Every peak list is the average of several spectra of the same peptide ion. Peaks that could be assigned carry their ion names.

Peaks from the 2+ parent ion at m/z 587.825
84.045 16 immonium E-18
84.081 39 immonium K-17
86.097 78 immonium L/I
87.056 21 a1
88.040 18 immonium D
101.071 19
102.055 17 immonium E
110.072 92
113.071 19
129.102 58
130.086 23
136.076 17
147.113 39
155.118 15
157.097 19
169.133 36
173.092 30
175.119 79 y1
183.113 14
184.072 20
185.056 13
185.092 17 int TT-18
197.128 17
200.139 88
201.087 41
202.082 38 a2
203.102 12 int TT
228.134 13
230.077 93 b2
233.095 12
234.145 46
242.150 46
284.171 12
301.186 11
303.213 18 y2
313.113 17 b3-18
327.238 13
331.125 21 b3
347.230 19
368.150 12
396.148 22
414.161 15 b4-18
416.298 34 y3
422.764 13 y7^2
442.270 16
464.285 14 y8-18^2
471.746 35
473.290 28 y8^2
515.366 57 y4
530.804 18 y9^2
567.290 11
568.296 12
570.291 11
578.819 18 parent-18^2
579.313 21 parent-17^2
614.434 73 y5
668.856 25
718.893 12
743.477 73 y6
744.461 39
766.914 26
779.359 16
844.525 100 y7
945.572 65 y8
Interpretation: NDTTEVVIKR
Estimated confidence: 0.99
Next best: none found
Molecular formula: C49H87N15O18
Monoisotopic mass: 1173.6354 Da
Bond coverage: 9 of 9
Source protein: Sec translocon accessory complex subunit YajC (yajC, P0ADZ7)
Residues: 86-95
Order taken from the database: none

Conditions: Sample origin: Escherichia coli. Ions fragmented via HCD.